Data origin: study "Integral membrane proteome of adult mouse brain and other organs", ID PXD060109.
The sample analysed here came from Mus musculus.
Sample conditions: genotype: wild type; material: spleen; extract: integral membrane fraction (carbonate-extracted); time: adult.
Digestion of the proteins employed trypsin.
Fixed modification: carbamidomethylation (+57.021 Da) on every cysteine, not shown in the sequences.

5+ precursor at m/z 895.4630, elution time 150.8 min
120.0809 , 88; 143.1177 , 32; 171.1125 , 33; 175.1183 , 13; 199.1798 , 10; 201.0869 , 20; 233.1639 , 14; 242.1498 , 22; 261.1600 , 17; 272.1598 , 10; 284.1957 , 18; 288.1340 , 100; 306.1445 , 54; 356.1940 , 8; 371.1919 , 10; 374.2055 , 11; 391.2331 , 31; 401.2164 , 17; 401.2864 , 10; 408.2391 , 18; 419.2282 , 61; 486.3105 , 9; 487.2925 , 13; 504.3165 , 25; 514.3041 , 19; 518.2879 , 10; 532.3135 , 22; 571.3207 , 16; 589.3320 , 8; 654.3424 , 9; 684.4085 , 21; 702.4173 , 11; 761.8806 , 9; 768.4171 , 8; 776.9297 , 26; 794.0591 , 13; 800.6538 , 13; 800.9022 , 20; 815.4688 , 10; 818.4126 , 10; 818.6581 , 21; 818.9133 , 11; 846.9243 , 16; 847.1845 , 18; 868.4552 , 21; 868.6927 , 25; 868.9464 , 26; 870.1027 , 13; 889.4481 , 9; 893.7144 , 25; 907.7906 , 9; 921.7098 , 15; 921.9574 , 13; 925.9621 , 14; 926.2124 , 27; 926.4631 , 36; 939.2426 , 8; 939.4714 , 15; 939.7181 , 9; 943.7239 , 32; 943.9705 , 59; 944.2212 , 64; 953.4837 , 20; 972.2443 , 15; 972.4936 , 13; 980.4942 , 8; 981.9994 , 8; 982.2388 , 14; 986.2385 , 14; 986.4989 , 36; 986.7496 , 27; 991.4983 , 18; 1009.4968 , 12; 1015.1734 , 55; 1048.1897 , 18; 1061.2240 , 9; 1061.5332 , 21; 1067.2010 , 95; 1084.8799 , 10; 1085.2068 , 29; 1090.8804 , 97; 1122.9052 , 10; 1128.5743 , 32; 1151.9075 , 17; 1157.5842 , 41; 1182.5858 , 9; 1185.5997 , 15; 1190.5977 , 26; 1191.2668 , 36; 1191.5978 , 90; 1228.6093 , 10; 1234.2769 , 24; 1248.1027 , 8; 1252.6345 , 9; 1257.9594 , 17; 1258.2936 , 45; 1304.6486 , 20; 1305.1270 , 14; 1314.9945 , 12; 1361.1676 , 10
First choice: GTFLLGLAETSLAGVANHLLDCFIYEDQIRPQDREELLR (0.99)
PTMs: only the fixed ones | Formula: C198H314N54O62S | Precursor error: -0.3 ppm | Backbone bonds with an ion: 24 of 38 | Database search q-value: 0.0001 | Protein's organism: Mus musculus | Neutral mass: 4472.279 Da
Fragment matches: 120.0809 imm(F); 143.1177 LG-CO internal; 171.1125 LG internal; 175.1183 y1; 201.0869 AE internal; 233.1639 FL-CO internal; 242.1498 QI internal; 261.1600 FL internal; 272.1598 SLA internal; 284.1957 LLG internal; 288.1340 b3-H2O; 306.1445 b3; 371.1919 GLAE internal; 391.2331 a4; 401.2164 b4-H2O; 401.2864 y3; 408.2391 y6^2+; 419.2282 b4; 504.3165 a5; 514.3041 b5-H2O; 518.2879 y12^3+; 532.3135 b5; 571.3207 b6-H2O; 589.3320 b6; 684.4085 b7-H2O; 702.4173 b7; 768.4171 y12-NH3^2+; 776.9297 y12^2+; 794.0591 y18^3+; 815.4688 y6; 868.4552 b18-NH3^2+; 870.1027 y20^3+; 907.7906 y21^3+; 953.4837 y22^3+; 980.4942 y15^2+; 991.4983 y23^3+; 1015.1734 y24^3+; 1048.1897 y25^3+; 1067.2010 y26^3+; 1090.8804 y27^3+; 1128.5743 y28^3+; 1157.5842 y29^3+; 1190.5977 y18^2+; 1191.2668 y30^3+; 1191.5978 y30^3+ isotope; 1234.2769 y31^3+; 1248.1027 y19^2+; 1257.9594 y32^3+; 1258.2936 y32^3+ isotope; 1304.6486 y20^2+